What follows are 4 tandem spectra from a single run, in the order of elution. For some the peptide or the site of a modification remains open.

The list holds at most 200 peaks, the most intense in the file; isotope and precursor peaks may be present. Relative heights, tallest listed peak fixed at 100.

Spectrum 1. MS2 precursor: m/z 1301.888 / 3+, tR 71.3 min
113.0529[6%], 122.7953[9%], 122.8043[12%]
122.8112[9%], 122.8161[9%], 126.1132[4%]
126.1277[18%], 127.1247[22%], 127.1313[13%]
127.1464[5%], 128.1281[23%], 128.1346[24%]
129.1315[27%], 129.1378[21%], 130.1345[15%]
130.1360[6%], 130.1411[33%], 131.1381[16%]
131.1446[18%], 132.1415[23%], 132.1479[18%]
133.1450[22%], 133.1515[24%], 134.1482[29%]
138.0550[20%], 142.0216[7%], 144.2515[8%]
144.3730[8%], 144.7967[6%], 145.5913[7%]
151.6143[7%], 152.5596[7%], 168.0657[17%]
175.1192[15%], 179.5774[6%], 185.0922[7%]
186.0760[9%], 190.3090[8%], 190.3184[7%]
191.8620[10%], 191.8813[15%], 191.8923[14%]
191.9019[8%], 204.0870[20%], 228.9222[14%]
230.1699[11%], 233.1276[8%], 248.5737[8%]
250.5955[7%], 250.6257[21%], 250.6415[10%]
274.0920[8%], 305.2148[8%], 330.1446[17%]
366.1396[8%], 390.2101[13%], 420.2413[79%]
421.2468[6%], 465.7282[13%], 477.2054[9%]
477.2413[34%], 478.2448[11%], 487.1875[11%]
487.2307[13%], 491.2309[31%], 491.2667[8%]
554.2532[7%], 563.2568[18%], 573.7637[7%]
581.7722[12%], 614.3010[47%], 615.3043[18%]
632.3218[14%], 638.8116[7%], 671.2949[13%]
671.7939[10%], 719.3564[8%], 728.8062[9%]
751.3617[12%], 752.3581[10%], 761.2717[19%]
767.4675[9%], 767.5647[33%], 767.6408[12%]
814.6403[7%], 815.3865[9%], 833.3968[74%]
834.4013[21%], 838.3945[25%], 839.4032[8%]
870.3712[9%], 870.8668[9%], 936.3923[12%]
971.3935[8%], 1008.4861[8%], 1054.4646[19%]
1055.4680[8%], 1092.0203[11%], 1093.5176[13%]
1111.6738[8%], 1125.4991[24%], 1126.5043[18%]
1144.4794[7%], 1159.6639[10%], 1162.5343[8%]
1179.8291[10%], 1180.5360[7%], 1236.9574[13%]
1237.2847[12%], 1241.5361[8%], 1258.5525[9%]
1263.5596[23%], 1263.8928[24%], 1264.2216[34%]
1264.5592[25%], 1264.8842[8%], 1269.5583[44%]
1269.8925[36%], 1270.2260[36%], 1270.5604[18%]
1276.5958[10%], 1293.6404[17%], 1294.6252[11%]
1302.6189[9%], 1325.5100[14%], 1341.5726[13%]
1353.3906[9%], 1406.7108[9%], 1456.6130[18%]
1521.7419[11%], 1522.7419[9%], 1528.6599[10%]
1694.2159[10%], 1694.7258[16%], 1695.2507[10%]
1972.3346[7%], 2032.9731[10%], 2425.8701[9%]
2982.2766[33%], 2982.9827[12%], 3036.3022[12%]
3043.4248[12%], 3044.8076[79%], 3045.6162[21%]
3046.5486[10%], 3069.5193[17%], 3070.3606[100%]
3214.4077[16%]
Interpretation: (tmtpro)-DPDSNPYSLLDNTES(ph)DQTADTDASESHHSTNR (likely); alternatively (tmtpro)-DPDSNPYSLLDNT(ph)ESDQTADTDASESHHSTNR (long shot)
Labelled peaks under the best match:
420.2413  b1
833.3968  b5
614.3010  y5
477.2413  y4
130.1411  reporter ion
134.1482  reporter ion
129.1315  reporter ion
838.3945  y7
128.1346  reporter ion
133.1515  reporter ion
1125.4991  y10
132.1415  reporter ion
128.1281  reporter ion
133.1450  reporter ion
127.1247  reporter ion
129.1378  reporter ion
834.4013  b5 13C
1054.4646  y9
563.2568  y10(2+)
132.1479  reporter ion
1126.5043  y10 13C
126.1277  reporter ion
615.3043  y5 13C
1456.6130  y13
131.1446  reporter ion
1293.6404  b9
131.1381  reporter ion
130.1345  reporter ion
175.1192  y1
632.3218  b3
127.1313  reporter ion
1093.5176  b7
1341.5726  y12
671.2949  y12(2+)
390.2101  y3
751.3617  y6
936.3923  y17(2+)
1521.7419  b11
478.2448  y4 13C
1276.5958  b9-NH3
671.7939  y12(2+) 13C
752.3581  y6 13C
1522.7419  b11 13C
870.8668  y16-NH3(2+) 13C
728.8062  y13(2+)
815.3865  b5-H2O
1406.7108  b10
870.3712  y16-NH3(2+)
305.2148  cleaved tag
1055.4680  y9 13C
719.3564  b4
839.4032  y7 13C
1162.5343  b8-H2O
554.2532  y10-H2O(2+)
1180.5360  b8
421.2468  b1 13C
130.1360  reporter ion

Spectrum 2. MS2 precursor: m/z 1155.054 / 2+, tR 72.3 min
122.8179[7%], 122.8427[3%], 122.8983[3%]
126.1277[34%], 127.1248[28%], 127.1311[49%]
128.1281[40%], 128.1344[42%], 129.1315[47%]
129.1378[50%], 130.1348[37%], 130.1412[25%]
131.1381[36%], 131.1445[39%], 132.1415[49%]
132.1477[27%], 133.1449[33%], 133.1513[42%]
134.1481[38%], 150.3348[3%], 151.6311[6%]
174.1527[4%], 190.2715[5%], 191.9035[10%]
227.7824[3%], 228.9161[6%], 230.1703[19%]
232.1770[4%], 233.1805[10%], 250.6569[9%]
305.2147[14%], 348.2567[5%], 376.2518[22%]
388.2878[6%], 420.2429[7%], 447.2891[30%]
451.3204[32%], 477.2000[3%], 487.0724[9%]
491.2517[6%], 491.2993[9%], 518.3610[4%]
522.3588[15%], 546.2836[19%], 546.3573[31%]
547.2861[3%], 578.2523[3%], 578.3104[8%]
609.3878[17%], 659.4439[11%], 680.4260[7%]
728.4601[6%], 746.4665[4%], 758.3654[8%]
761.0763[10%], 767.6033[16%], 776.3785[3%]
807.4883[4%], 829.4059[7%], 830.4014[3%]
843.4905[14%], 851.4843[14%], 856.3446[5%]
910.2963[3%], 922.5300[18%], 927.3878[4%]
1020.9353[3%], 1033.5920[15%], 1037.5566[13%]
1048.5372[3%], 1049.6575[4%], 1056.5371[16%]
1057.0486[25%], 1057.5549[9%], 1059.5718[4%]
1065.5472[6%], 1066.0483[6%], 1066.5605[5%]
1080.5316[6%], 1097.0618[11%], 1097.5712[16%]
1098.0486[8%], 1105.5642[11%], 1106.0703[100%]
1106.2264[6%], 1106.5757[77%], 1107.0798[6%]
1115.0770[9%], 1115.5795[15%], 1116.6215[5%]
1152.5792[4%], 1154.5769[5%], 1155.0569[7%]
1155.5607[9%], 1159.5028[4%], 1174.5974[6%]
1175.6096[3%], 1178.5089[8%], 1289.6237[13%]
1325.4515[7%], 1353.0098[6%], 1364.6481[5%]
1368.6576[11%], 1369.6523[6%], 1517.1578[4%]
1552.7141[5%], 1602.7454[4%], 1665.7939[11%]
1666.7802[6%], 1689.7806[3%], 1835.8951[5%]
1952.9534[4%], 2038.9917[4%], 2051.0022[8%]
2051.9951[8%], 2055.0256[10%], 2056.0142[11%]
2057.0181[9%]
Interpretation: (tmtpro)-AAVLS(ph)DSEDDAGNASAK(tmtpro) (very likely)
Labelled peaks:
1106.0703  precursor-H3PO4(2+)
1106.5757  precursor-H3PO4(2+) 13C
129.1378  reporter ion
132.1415  reporter ion
127.1311  reporter ion
129.1315  reporter ion
128.1344  reporter ion
133.1513  reporter ion
128.1281  reporter ion
131.1445  reporter ion
134.1481  reporter ion
130.1348  reporter ion
131.1381  reporter ion
126.1277  reporter ion
133.1449  reporter ion
451.3204  y1
546.3573  b3
447.2891  b2
127.1248  reporter ion
132.1477  reporter ion
130.1412  reporter ion
376.2518  b1
922.5300  y7
609.3878  y3
522.3588  y2
851.4843  y6
843.4905  b6-H3PO4
305.2147  cleaved tag
1289.6237  b10-H3PO4
1037.5566  y8
1665.7939  y14-H3PO4
1368.6576  y11
659.4439  b4
1155.5607  precursor(2+) 13C
680.4260  y4
1155.0569  precursor(2+)
1107.0798  precursor-H3PO4(2+) 13C2
728.4601  b5-H3PO4
1174.5974  b9-H3PO4
1369.6523  y11 13C
348.2567  a1
1552.7141  y13-H3PO4
1835.8951  y16-H3PO4
518.3610  a3
1059.5718  b8-H3PO4
1152.5792  y9
1602.7454  b14-H3PO4
1689.7806  b15-H3PO4
1175.6096  b9-H3PO4 13C

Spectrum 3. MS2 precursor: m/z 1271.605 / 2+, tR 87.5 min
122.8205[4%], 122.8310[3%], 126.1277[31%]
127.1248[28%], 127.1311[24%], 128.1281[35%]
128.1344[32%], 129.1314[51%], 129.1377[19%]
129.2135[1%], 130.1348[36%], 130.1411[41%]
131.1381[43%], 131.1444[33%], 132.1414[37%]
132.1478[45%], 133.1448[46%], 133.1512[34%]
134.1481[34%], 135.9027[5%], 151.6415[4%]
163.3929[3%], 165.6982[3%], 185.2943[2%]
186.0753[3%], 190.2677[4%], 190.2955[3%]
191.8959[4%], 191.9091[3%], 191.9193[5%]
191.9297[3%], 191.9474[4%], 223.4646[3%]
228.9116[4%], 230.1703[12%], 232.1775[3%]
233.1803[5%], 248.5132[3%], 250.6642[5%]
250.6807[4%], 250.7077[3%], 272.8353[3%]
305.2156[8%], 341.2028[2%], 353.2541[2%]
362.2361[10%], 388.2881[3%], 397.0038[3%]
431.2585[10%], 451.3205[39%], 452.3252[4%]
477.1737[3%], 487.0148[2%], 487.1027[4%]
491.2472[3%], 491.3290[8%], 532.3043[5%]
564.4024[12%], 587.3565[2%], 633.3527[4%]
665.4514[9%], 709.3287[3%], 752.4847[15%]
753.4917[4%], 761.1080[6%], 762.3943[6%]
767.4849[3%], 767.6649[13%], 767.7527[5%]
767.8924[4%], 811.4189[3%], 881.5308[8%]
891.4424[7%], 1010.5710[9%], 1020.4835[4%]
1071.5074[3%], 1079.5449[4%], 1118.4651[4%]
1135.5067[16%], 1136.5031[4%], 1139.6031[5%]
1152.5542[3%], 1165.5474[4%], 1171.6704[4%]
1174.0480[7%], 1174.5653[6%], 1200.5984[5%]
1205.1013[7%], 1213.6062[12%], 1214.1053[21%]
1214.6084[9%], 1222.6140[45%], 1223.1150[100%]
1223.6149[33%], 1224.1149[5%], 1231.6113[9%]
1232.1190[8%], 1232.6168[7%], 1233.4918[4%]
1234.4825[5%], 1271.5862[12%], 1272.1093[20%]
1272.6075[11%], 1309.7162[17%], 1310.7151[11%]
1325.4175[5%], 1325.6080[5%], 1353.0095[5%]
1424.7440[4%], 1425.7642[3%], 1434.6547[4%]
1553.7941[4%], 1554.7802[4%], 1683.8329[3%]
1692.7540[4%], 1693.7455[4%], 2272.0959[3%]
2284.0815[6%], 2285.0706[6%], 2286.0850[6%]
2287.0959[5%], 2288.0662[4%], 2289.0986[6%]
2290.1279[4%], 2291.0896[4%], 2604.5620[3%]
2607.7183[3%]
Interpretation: (tmtpro)-GS(ph)TTEEEDGLEEESTLK(tmtpro) (likely); alternatively (tmtpro)-GST(ph)TEEEDGLEEESTLK(tmtpro) (long shot); alternatively (tmtpro)-GSTT(ph)EEEDGLEEESTLK(tmtpro) (long shot)
Labelled peaks under the best match:
1223.1150  precursor-H3PO4(2+) 13C
129.1314  reporter ion
133.1448  reporter ion
1222.6140  precursor-H3PO4(2+)
132.1478  reporter ion
131.1381  reporter ion
130.1411  reporter ion
451.3205  y1
132.1414  reporter ion
130.1348  reporter ion
128.1281  reporter ion
133.1512  reporter ion
134.1481  reporter ion
1223.6149  precursor-H3PO4(2+) 13C2
131.1444  reporter ion
128.1344  reporter ion
126.1277  reporter ion
127.1248  reporter ion
127.1311  reporter ion
129.1377  reporter ion
1309.7162  y9
1135.5067  b8-H3PO4
752.4847  y4
564.4024  y2
1310.7151  y9 13C
362.2361  b1
431.2585  b2-H3PO4
665.4514  y3
1010.5710  y6
881.5308  y5
305.2156  cleaved tag
891.4424  b6-H3PO4
762.3943  b5-H3PO4
1224.1149  precursor-H3PO4(2+) 13C3
532.3043  b3-H3PO4
1139.6031  y7
1553.7941  y11
1424.7440  y10
452.3252  y1 13C
753.4917  y4 13C
1020.4835  b7-H3PO4
1233.4918  b8
1692.7540  b13-H3PO4
1136.5031  b8-H3PO4 13C
1434.6547  b11-H3PO4
633.3527  b4-H3PO4
1693.7455  b13-H3PO4 13C
1118.4651  b7

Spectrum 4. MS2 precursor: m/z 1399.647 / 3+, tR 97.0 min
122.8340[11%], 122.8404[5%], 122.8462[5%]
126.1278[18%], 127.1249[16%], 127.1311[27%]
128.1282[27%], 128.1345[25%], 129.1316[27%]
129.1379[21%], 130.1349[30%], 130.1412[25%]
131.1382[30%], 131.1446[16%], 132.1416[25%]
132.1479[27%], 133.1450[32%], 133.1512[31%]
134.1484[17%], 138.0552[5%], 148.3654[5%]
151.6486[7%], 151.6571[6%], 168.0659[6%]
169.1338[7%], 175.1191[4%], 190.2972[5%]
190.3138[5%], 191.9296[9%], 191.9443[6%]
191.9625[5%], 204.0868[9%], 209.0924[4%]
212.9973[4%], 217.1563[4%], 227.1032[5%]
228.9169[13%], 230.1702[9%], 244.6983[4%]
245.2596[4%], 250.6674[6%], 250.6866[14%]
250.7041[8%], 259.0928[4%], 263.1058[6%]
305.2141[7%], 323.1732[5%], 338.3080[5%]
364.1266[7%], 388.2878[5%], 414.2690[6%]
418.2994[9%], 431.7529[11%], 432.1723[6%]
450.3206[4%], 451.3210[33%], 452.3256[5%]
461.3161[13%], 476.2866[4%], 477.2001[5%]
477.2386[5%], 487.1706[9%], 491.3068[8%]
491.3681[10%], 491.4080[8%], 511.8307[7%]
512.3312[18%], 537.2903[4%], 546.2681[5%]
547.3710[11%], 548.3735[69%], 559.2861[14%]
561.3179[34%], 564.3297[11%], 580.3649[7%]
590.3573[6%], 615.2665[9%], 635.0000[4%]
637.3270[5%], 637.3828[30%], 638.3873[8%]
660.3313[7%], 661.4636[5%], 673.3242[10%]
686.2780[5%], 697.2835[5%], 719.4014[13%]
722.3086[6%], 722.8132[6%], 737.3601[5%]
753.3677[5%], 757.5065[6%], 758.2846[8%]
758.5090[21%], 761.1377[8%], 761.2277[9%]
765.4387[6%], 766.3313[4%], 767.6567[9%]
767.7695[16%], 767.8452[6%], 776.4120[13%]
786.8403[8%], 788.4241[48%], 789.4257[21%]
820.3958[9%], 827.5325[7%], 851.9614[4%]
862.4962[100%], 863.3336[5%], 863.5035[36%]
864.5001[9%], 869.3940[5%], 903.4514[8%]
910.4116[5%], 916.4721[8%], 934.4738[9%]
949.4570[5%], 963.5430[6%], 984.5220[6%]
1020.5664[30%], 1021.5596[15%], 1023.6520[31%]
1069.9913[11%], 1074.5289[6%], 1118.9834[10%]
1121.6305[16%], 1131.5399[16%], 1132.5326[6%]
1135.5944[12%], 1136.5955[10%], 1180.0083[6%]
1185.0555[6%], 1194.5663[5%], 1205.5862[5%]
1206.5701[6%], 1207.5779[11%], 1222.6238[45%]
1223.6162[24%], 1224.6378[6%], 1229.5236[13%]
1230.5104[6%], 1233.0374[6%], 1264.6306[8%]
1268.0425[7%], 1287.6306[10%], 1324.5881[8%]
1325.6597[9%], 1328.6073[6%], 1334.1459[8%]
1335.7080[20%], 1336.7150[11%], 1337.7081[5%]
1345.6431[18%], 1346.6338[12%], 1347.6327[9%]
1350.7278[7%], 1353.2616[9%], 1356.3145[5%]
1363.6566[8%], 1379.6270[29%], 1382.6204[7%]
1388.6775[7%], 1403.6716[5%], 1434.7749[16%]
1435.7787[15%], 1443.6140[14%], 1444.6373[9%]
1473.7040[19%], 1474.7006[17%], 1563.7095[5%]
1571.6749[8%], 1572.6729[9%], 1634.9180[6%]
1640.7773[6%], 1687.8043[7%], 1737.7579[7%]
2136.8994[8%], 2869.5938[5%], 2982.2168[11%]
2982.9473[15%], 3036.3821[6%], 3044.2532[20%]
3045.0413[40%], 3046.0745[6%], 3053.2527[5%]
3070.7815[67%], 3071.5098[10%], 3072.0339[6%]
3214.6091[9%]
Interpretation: (tmtpro)-REES(ph)PMDVDQPS(ph)PSAQDTQSIVISDGTPQGEK(tmtpro) (likely); alternatively (tmtpro)-REES(ph)PMDVDQPSPSAQDT(ph)QSIVISDGTPQGEK(tmtpro) (long shot); alternatively (tmtpro)-REES(ph)PMDVDQPSPS(ph)AQDTQSIVISDGTPQGEK(tmtpro) (long shot)
Labelled peaks under the best match:
862.4962  y5
788.4241  b4-H3PO4
1222.6238  y9
863.5035  y5 13C
451.3210  y1
133.1450  reporter ion
133.1512  reporter ion
637.3828  y3
1020.5664  y7
130.1349  reporter ion
131.1382  reporter ion
127.1311  reporter ion
129.1316  reporter ion
128.1282  reporter ion
132.1479  reporter ion
130.1412  reporter ion
128.1345  reporter ion
132.1416  reporter ion
789.4257  b4-H3PO4 13C
129.1379  reporter ion
1335.7080  y10
1473.7040  b10-H3PO4
1345.6431  b9-H3PO4
126.1278  reporter ion
134.1484  reporter ion
1474.7006  b10-H3PO4 13C
1434.7749  y11
127.1249  reporter ion
131.1446  reporter ion
1131.5399  b7-H3PO4
1435.7787  y11 13C
1443.6140  b9
1229.5236  b7
719.4014  b3
461.3161  b1
1135.5944  y8
1336.7150  y10 13C
431.7529  y5(2+)
1136.5955  y8 13C
673.3242  b9-H3PO4(2+)
615.2665  b7(2+)
864.5001  y5 13C2
1572.6729  b10 13C
638.3873  y3 13C
1571.6749  b10
580.3649  y2
1382.6204  b22-H3PO4(2+)
305.2141  cleaved tag
1737.7579  b12-H3PO4
963.5430  y6
722.3086  b9(2+)
1233.0374  b19-H3PO4(2+)
432.1723  int DTQS
765.4387  y4
590.3573  b2
722.8132  b9(2+) 13C
1337.7081  y10 13C2
1205.5862  y9-NH3
737.3601  b10-H3PO4(2+)
452.3256  y1 13C
686.2780  int PMDVDQ

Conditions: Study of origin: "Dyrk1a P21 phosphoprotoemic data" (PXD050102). The sample derives from Mus musculus. Conditions of this sample: material: whole brain; time: postnatal day 21; extract: phosphopeptide immunoaffinity enrichment. Proteolysis was carried out with trypsin. Instrument: Orbitrap Fusion (fragmentation by HCD).